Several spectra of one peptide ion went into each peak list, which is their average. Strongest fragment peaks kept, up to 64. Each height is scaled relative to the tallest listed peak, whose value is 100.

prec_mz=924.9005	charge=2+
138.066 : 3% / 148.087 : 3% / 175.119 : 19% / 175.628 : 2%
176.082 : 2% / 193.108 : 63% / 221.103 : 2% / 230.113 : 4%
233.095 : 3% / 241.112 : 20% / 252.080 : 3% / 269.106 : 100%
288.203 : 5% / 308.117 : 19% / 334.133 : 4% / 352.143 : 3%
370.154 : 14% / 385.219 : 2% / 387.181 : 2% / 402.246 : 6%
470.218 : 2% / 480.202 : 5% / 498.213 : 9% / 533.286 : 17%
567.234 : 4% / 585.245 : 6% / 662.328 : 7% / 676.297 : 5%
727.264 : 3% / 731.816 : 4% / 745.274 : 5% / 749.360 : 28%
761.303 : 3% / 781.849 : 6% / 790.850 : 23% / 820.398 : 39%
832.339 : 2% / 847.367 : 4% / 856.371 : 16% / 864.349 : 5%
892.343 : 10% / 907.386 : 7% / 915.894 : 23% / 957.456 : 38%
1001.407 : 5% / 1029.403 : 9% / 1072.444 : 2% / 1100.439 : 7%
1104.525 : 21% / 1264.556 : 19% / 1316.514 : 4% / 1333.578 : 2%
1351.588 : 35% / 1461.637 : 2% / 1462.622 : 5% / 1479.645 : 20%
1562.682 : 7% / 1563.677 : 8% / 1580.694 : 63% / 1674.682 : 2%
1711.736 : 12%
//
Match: HMTQSC(cam)FHASEMNLR [0.99]
PTMs: carbamidomethylation on C6; Elemental formula: C75H117N25O24S3; Bonds covered: 14 of 14; Stretches of unproven order: none
Identified fragments: 175.12 y1+ | 288.20 y2+ | 402.25 y3+ | 533.29 y4+ | 662.33 y5+ | 749.36 y6+ | 820.40 y7+ | 957.46 y8+ | 1104.53 y9+ | 1264.56 y10+ | 1351.59 y11+ | 676.30 y11++ | 1479.65 y12+ | 1580.69 y13+ | 790.85 y13++ | 1711.74 y14+ | 856.37 y14++ | 269.11 b2+ | 370.15 b3+ | 498.21 b4+ | 585.25 b5+ | 745.27 b6+ | 892.34 b7+ | 1029.40 b8+ | 1100.44 b9+ | 1316.51 b11+ | 1674.68 b14+ | 385.22 y3-NH3+ | 1333.58 y11-H2O+ | 1461.64 y12-H2O+ | 1462.62 y12-NH3+ | 731.82 y12-NH3++ | 1562.68 y13-H2O+ | 1563.68 y13-NH3+ | 781.85 y13-H2O++ | 847.37 y14-H2O++ | 352.14 b3-H2O+ | 480.20 b4-H2O+ | 567.23 b5-H2O+ | 727.26 b6-H2O+ | 241.11 a2+ | 470.22 a4+ | 864.35 a7+ | 1001.41 a8+ | 1072.44 a9+ | 915.89 precursor-H2O++ | 230.11 internal TQ | 233.10 internal MT

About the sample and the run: Material from Escherichia coli was analysed. Fragmentation was carried out by HCD.